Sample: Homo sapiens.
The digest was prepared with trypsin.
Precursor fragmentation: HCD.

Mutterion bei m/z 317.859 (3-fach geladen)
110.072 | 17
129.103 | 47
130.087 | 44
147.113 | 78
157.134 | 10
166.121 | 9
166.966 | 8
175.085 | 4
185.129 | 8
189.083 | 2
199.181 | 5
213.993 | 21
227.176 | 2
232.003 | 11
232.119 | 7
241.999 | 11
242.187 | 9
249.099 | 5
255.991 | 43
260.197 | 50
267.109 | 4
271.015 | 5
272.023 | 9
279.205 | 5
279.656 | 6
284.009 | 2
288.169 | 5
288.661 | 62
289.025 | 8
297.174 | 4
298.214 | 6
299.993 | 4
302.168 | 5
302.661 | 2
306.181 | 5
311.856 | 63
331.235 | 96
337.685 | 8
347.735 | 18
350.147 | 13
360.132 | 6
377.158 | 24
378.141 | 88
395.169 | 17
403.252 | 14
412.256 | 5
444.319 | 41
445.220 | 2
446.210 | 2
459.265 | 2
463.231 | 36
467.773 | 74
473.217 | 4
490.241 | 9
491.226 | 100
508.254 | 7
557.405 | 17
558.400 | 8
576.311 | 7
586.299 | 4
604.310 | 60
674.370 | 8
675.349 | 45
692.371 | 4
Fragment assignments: 147.113 -> y1, 260.197 -> y2, 331.235 -> y3, 166.121 -> y3++, 444.319 -> y4, 557.405 -> y5, 279.205 -> y5++, 347.735 -> y6++, 412.256 -> y7++, 395.169 -> b3, 508.254 -> b4, 692.371 -> b6, 129.103 -> y1-H2O, 130.087 -> y1-NH3, 242.187 -> y2-H2O, 403.252 -> y7-H2O++, 377.158 -> b3-H2O, 378.141 -> b3-NH3, 189.083 -> b3-H2O++, 490.241 -> b4-H2O, 491.226 -> b4-NH3, 604.310 -> b5-NH3, 302.168 -> b5-H2O++, 302.661 -> b5-NH3++, 674.370 -> b6-H2O, 675.349 -> b6-NH3, 337.685 -> b6-H2O++, 311.856 -> prec-H2O+++, 157.134 -> internal LA-CO, 185.129 -> internal LA, 199.181 -> internal LL-CO, 227.176 -> internal LL, 249.099 -> internal EH-H2O, 267.109 -> internal EH, 298.214 -> internal LLA, 110.072 -> imm. H
Sequence: QEHLLALK
ID confidence: almost certain
Other candidates: n/a
Formula: C43H74N12O12
Monoisotopic mass: 950.5549 Da
Protein's organism: Homo sapiens
Stretches of unproven order: none